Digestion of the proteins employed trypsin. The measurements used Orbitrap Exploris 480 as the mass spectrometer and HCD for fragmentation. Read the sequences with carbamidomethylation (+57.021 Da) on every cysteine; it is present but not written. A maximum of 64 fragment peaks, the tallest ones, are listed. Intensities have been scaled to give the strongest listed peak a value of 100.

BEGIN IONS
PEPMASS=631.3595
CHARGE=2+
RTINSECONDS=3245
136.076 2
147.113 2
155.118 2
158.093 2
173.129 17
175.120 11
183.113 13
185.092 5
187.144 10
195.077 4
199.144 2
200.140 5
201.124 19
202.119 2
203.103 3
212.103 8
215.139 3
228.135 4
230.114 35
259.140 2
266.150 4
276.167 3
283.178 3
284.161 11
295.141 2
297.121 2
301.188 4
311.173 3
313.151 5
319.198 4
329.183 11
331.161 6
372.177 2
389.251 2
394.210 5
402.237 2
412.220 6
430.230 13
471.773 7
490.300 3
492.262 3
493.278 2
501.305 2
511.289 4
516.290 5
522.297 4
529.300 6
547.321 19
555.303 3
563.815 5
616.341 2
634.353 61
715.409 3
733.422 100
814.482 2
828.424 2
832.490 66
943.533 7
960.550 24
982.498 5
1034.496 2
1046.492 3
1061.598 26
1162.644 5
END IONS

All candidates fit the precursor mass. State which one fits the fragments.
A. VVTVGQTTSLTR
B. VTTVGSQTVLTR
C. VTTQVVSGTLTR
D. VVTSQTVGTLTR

Choice C (VTTQVVSGTLTR).

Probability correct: 0.99
Annotation: y1-NH3+ 158.093; a2+ 173.129; y1+ 175.120; b2-H2O+ 183.113; TT-H2O internal 185.092; TL-CO internal 187.144; VV internal 199.144; QV-CO internal 200.140; b2+ 201.124; TQ-CO internal 202.119; TT internal 203.103; TQ-H2O internal 212.103; TL internal 215.139; QV internal 228.135; TQ internal 230.114; y2-NH3+ 259.140; y2+ 276.167; b3-H2O+ 284.161; TQV-H2O internal 311.173; TTQ-H2O internal 313.151; TQV internal 329.183; TTQ internal 331.161; y3+ 389.251; a4+ 402.237; b4-H2O+ 412.220; b4+ 430.230; y9-H2O++ 471.773; y4+ 490.300; a5+ 501.305; b5-H2O+ 511.289; y10-H2O++ 522.297; b5+ 529.300; y5+ 547.321; y6-H2O+ 616.341; y6+ 634.353; y7+ 733.422; y8-H2O+ 814.482; y8+ 832.490; y9+ 960.550; y10+ 1061.598; y11+ 1162.644